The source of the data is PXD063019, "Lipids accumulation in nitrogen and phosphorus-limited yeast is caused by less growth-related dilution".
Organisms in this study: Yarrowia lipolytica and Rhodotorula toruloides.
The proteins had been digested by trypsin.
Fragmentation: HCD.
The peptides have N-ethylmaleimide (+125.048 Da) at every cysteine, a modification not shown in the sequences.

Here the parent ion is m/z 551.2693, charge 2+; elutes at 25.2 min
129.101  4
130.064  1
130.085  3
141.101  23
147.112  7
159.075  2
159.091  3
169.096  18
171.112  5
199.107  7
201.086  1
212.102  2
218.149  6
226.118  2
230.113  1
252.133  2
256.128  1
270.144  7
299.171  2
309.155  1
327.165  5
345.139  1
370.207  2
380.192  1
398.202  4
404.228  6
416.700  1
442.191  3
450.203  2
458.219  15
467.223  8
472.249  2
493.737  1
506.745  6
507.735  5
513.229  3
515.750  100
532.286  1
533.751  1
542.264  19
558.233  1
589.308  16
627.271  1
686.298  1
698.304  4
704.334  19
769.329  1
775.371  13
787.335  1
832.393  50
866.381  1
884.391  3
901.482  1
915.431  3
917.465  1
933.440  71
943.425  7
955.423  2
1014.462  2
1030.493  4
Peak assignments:
y1-H2O 129.101
y1-NH3 130.085
a2 141.101
y1 147.112
internal-TG 159.075
imm W 159.091
b2 169.096
internal-PT-CO 171.112
internal-PT 199.107
internal-TGA-H2O 212.102
y2 218.149
internal-TGA 230.113
b3-H2O 252.133
internal-PTG 256.128
b3 270.144
a4 299.171
b4-H2O 309.155
b4 327.165
internal-TGAD 345.139
a5 370.207
b5-H2O 380.192
b5 398.202
y3 404.228
y8++ 416.700
internal-PTGAD 442.191
y9-H2O++ 458.219
y9++ 467.223
y10-H2O++ 506.745
b6 513.229
y10++ 515.750
y4 532.286
parent-H2O++ 542.264
y5 589.308
b8 698.304
y6 704.334
y7 775.371
y8 832.393
b9-H2O 866.381
b9 884.391
y9-H2O 915.431
y9 933.440
b10 955.423
y10 1030.493
Best candidate: APTGADGQWAK
Probability: 99%
Next best: none close
PTMs: none | Calculated monoisotopic mass: 1100.5251 Da | Error: -0.9 ppm | Explained intensity: 93% | Measured neutral mass: 1100.524 Da | Order not fixed by the main ion series: none